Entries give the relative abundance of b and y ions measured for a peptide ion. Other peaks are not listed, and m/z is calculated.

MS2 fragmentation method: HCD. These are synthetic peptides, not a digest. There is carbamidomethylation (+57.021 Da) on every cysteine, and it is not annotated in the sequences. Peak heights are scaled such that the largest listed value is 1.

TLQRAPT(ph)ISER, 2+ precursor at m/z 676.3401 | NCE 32
175.119 | 1.00 = y(1)
504.278 | 0.76 = y(4)
499.299 | 0.41 = b(4)
391.194 | 0.40 = y(3)
570.336 | 0.38 = b(5)
304.162 | 0.21 = y(2)
215.139 | 0.15 = b(2)

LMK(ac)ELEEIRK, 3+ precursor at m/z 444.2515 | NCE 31
543.811 | 1.00 = y(8)++
916.510 | 0.91 = y(7)
787.467 | 0.84 = y(6)
609.332 | 0.71 = y(9)++
674.383 | 0.71 = y(5)
545.341 | 0.64 = y(4)
416.298 | 0.46 = y(3)
415.237 | 0.28 = b(3)
303.214 | 0.22 = y(2)
147.113 | 0.14 = y(1)
657.364 | 0.12 = b(5)
1086.615 | 0.10 = y(8)
394.237 | 0.08 = y(6)++
458.759 | 0.07 = y(7)++
245.132 | 0.06 = b(2)
273.174 | 0.03 = y(4)++
337.695 | 0.03 = y(5)++
208.653 | 0.02 = y(3)++
272.644 | 0.02 = b(4)++

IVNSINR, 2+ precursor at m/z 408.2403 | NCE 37
603.321 | 1.00 = y(5)
175.119 | 0.53 = y(1)
702.389 | 0.35 = y(6)
489.278 | 0.21 = y(4)
213.160 | 0.13 = b(2)
289.162 | 0.10 = y(2)
402.246 | 0.06 = y(3)
527.319 | 0.02 = b(5)

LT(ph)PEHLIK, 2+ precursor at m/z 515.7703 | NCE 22
736.435 | 1.00 = y(6)
295.105 | 0.54 = b(2)
368.721 | 0.21 = y(6)++
459.228 | 0.11 = y(7)++
147.113 | 0.08 = y(1)
884.428 | 0.08 = b(7)
260.197 | 0.04 = y(2)
510.340 | 0.03 = y(4)
771.344 | 0.03 = b(6)
373.281 | 0.02 = y(3)
917.449 | 0.02 = y(7)
521.201 | 0.01 = b(4)
658.260 | 0.01 = b(5)

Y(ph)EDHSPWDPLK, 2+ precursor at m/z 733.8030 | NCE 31
357.250 | 1.00 = y(3)
1110.356 | 0.75 = b(8)
147.113 | 0.43 = y(1)
712.197 | 0.29 = b(5)
625.165 | 0.24 = b(4)
755.409 | 0.23 = y(6)
842.441 | 0.15 = y(7)
547.767 | 0.13 = y(9)++
260.197 | 0.10 = y(2)
604.208 | 0.05 = b(9)++
1320.493 | 0.05 = b(10)
373.080 | 0.04 = b(2)
555.682 | 0.04 = b(8)++
995.329 | 0.04 = b(7)

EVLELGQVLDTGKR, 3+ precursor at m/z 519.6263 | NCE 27
543.817 | 1.00 = y(10)++
487.275 | 0.81 = y(9)++
664.880 | 0.63 = y(12)++
608.338 | 0.60 = y(11)++
689.394 | 0.16 = y(6)
229.118 | 0.14 = b(2)
576.310 | 0.12 = y(5)
788.462 | 0.09 = y(7)
461.283 | 0.08 = y(4)
394.735 | 0.06 = y(7)++
458.764 | 0.06 = y(8)++
973.543 | 0.04 = y(9)
345.201 | 0.03 = y(6)++
175.119 | 0.02 = y(1)
342.202 | 0.02 = b(3)
360.235 | 0.02 = y(3)
471.245 | 0.02 = b(4)
714.414 | 0.02 = y(13)++
1086.627 | 0.02 = y(10)
231.145 | 0.01 = y(4)++
288.659 | 0.01 = y(5)++
916.521 | 0.01 = y(8)

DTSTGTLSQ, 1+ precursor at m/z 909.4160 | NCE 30
234.108 | 1.00 = y(2)
563.231 | 0.54 = b(6)
147.076 | 0.45 = y(1)
217.082 | 0.31 = b(2)
462.183 | 0.17 = b(5)
304.114 | 0.15 = b(3)
347.193 | 0.15 = y(3)

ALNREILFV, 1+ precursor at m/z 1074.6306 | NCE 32
957.552 | 1.00 = b(8)
455.272 | 0.72 = b(4)
810.483 | 0.64 = b(7)
584.315 | 0.48 = b(5)
697.399 | 0.40 = b(6)
890.509 | 0.28 = y(7)

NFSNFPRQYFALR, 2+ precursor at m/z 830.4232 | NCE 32
175.119 | 1.00 = y(1)
262.119 | 0.51 = b(2)
1485.727 | 0.33 = b(12)
1372.643 | 0.28 = b(11)
525.796 | 0.23 = y(8)++
797.430 | 0.23 = y(6)
599.330 | 0.19 = y(9)++
349.151 | 0.16 = b(3)
610.262 | 0.16 = b(5)
656.352 | 0.16 = y(10)++
669.372 | 0.16 = y(5)
288.203 | 0.11 = y(2)
359.240 | 0.11 = y(3)
1154.538 | 0.11 = b(9)
506.309 | 0.06 = y(4)
863.416 | 0.06 = b(7)
1301.606 | 0.06 = b(10)
463.194 | 0.04 = b(4)
1050.584 | 0.03 = y(8)